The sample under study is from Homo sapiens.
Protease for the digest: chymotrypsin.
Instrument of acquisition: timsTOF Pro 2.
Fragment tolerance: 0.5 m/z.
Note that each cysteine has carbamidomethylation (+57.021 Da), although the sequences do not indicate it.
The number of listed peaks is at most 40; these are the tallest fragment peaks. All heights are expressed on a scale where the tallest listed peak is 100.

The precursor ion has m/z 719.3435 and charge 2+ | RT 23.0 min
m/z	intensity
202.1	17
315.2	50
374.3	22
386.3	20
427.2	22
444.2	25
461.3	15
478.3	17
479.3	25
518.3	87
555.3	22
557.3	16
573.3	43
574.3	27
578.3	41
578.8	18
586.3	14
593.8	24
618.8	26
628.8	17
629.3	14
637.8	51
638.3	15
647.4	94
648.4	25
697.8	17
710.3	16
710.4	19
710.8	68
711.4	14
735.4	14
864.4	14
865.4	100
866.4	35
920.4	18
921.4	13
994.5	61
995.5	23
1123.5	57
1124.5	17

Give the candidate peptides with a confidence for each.
1. SNIEEFAEGSKIN, 99%

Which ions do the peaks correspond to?
202.1 = b2, 315.2 = b3, 374.3 = y3, 427.2 = b4-NH3, 444.2 = b4, 461.3 = y4, 518.3 = y5, 555.3 = b5-H2O, 573.3 = b5, 618.8 = y11^2+, 629.3 = y6-H2O, 647.4 = y6, 648.4 = y6 isotope, 710.4 = prec-H2O^2+, 865.4 = y8, 866.4 = y8 isotope, 920.4 = b8, 994.5 = y9, 995.5 = y9 isotope, 1123.5 = y10, 1124.5 = y10 isotope

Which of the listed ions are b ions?
b2, b3, b4, b5 and b8.

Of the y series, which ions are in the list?
y3, y4, y5, y6, y8, y9, y10 and y11.

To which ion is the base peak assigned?
m/z 865.4 is labelled y8, which refers to the last 8 residues (FAEGSKIN), charge 1+.